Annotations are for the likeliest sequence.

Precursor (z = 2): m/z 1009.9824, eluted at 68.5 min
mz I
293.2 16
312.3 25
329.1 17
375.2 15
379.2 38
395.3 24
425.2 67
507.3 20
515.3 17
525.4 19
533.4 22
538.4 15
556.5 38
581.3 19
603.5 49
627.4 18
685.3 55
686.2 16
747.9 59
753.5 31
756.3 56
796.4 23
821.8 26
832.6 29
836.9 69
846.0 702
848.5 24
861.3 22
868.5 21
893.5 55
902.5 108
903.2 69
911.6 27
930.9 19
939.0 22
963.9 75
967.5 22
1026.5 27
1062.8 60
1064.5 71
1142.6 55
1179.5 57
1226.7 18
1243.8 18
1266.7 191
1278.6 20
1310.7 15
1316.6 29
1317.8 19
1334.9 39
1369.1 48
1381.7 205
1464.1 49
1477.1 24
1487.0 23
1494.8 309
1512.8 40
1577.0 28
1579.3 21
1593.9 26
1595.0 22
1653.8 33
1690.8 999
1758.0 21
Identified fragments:
1690.8 → y14
846.0 → y14(2+)
1494.8 → y12
1381.7 → y11
1266.7 → y10
902.5 → y15(2+)
1064.5 → y8
425.2 → y3
747.9 → y12(2+)
1179.5 → y9
685.3 → y5
1334.9 → b12
753.5 → b7
1316.6 → b12-18
1593.9 → y13
312.3 → b3-17
848.5 → y6
1758.0 → b15
507.3 → b5-18
525.4 → b5
686.2 → y5 M+1
538.4 → y4
Putative peptide: NTLPVLDSDESYFLYS[+27.9949]K 85%
Mods: formylation on S16
Explained intensity: 70%
Bonds covered: 13 of 16
Measured neutral mass: 2017.950 Da
Residues the ladder does not order: N1-T2, E10-S11, S16-K17

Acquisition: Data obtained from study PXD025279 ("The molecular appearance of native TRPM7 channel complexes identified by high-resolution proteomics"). The proteins were cleaved with trypsin. Mass spectrometer: LTQ Orbitrap Elite. Fragment masses are of low resolution, good to about 0.5 m/z.